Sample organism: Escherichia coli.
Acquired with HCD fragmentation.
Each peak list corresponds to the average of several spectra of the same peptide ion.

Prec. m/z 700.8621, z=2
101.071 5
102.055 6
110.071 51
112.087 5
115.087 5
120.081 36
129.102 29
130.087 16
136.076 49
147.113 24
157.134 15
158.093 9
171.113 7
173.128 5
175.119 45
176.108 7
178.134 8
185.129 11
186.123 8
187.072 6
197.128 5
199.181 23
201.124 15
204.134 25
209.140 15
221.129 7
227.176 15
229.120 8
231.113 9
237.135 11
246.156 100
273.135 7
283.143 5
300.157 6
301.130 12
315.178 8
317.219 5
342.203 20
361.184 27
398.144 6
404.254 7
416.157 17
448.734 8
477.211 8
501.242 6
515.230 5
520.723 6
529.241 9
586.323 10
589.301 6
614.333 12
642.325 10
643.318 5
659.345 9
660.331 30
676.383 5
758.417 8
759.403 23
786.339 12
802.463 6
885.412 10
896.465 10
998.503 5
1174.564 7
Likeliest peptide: ILDYHVALDN(+0.98)AR, confident, 99%
Formula: C62H97N17O20
Bond coverage: 8 of 11
Protein match: Adenylosuccinate synthetase (purA, P0A7D4)
Location: 107-118
Species: Escherichia coli
Residues the ladder does not order: A7-D9
Fragment ions: [(110.071, "imm(H)"), (112.087, "imm(R-NH3)"), (136.076, "imm(Y)"), (157.134, "internal AL-CO"), (158.093, "y1-NH3"), (171.113, "internal VA"), (175.119, "y1"), (185.129, "internal AL"), (187.072, "internal N(+0.98)A"), (199.181, "a2"), (201.124, "internal LD-CO"), (209.140, "internal HV-CO"), (227.176, "b2"), (229.120, "internal LD"), (237.135, "internal HV"), (246.156, "y2"), (273.135, "internal YH-CO"), (300.157, "internal ALD"), (301.130, "internal YH"), (342.203, "b3"), (361.184, "y3"), (416.157, "internal DYH"), (448.734, "y8^2+"), (515.230, "internal DYHV"), (529.241, "internal LDYH"), (614.333, "a5"), (642.325, "b5"), (643.318, "b5 M+1"), (660.331, "y6"), (759.403, "y7"), (896.465, "y8")]